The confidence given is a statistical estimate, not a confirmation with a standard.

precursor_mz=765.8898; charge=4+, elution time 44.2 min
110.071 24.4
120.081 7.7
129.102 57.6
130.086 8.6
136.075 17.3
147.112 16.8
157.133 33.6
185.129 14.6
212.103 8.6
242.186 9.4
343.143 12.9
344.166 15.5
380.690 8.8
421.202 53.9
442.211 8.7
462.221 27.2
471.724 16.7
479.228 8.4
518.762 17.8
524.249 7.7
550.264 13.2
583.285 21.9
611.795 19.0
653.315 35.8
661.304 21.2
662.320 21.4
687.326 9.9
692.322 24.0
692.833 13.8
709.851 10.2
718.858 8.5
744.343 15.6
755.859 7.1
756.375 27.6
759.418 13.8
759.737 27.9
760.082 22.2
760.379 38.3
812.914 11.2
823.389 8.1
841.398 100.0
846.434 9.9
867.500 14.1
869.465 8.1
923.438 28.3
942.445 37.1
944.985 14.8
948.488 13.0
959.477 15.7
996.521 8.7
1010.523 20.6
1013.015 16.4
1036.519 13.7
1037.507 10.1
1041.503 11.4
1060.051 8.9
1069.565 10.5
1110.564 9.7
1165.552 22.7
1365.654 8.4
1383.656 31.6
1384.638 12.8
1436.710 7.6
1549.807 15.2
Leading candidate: ALSDHHVYLEGTLLKPNMVTPGHACTQK (high, 99%)
Mods: none
Calculated monoisotopic mass: 3059.5321 Da
Precursor error: -0.7 ppm
Matched intensity: 88%
Bonds covered: 21 of 27
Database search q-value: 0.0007
Neutral mass: 3059.530 Da
Annotated peaks: Imm-H = 110.071, y1-H2O = 129.102, y1-NH3 = 130.086, Imm-Y = 136.075, y1 = 147.112, a2 = 157.133, b2 = 185.129, PN internal = 212.103, LK internal = 242.186, PNM internal = 343.143, y6 2+ = 344.166, b7 2+ = 380.690, y8 2+ = 421.202, PNMV internal = 442.211, b8 2+ = 462.221, y9 2+ = 471.724, y4 = 479.228, b9 2+ = 518.762, b5 = 524.249, y5 = 550.264, b10 2+ = 583.285, b11 2+ = 611.795, b12-H2O 2+ = 653.315, b6 = 661.304, b12 2+ = 662.320, y6 = 687.326, y13 2+ = 692.322, b13-H2O 2+ = 709.851, b13 2+ = 718.858, y7 = 744.343, y14 2+ = 756.375, b7 = 760.379, y15 2+ = 812.914, y8-H2O = 823.389, y8 = 841.398, y23 3+ = 846.434, y16 2+ = 869.465, b8 = 923.438, y9 = 942.445, b17 2+ = 944.985, y18 2+ = 948.488, y26 3+ = 959.477, b18 2+ = 1010.523, y19 2+ = 1013.015, b9 = 1036.519, y10 = 1041.503, b19 2+ = 1060.051, y20 2+ = 1069.565, b20 2+ = 1110.564, b10 = 1165.552, y13-H2O = 1365.654, y13 = 1383.656, b13 = 1436.710, b14 = 1549.807

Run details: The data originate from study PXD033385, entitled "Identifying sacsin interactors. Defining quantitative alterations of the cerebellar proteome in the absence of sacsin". The study's record names Homo sapiens and Mus musculus. Sample conditions: strain: C57BL/6; material: cerebellum; genotype: Sacs knockout; extract: whole tissue lysate (8 M urea); method: Orbitrap Exploris 480. Enzyme: trypsin. Fragmentation by HCD.